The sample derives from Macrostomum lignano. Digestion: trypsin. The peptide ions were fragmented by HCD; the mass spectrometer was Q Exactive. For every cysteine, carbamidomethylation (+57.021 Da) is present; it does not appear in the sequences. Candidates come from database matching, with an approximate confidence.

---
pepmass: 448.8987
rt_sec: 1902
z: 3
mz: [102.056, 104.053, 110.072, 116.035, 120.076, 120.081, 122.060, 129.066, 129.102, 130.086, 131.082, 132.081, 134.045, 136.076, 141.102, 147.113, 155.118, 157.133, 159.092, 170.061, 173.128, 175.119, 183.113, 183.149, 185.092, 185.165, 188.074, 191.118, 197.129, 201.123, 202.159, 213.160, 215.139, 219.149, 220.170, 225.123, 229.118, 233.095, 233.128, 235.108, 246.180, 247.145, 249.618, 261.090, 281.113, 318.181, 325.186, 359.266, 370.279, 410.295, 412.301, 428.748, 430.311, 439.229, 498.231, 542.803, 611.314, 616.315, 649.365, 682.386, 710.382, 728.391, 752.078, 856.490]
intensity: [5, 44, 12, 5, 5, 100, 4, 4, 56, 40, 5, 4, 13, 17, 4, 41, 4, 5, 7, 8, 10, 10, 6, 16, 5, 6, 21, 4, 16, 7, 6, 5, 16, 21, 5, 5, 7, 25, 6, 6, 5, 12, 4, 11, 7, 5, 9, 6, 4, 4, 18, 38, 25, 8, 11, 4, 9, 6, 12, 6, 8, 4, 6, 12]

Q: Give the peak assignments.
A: y1 +K (147.113); y2 +V (246.180); y3 +I (359.266); y7 (856.490); y7 2+ (428.748); y9 2+ +ID (542.803); b2 +ME (261.090); y1-H2O (129.102); y1-NH3 (130.086); a2 (233.095); int(DPER) (498.231); int(PERDI) (611.314); int(PERDIV) (710.382); imm(E) (102.056); imm(M) (104.053)

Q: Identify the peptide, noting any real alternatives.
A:
* MEIDPERDIVK, confident, 98%

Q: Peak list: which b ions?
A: b2.